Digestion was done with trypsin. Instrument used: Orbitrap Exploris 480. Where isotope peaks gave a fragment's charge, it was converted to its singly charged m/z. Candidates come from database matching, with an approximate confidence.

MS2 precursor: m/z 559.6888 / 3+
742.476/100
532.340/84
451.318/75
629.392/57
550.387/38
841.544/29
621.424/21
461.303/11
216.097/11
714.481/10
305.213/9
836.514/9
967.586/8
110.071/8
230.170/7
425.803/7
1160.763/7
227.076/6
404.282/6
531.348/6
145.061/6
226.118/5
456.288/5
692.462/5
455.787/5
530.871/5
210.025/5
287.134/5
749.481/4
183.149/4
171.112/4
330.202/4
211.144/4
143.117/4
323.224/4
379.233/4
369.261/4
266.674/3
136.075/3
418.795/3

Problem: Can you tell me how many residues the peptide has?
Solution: The peptide has 12 residues.

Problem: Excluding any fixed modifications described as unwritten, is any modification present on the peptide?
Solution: Yes. To report: a TMTpro tag on the N-terminus and a TMTpro tag on K12.

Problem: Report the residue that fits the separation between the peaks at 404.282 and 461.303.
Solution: Peak-to-peak difference 57.021; matches glycine (G), residue mass 57.021.

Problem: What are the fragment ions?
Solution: b5+ = 742.48, b3+ = 532.34, y1+ = 451.32, b4+ = 629.39, y2+ = 550.39, b6+ = 841.54, y3+ = 621.42, b2+ = 461.30, internal-SGA = 216.10, a5+ = 714.48, intact tag = 305.21, y6+ = 836.51, b8-H2O+ = 967.59, b1+ = 404.28, internal-SG = 145.06, internal-GAP = 226.12, y4+ = 692.46, internal-SGAA = 287.13, y5+ = 749.48, internal-PL-CO = 183.15, internal-AV = 171.11, internal-PL = 211.14, internal-AV-CO = 143.12

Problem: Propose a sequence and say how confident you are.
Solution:
#1 [+304.2071]-VGAPLVSGAAVK[+304.2071] (confidence 99%)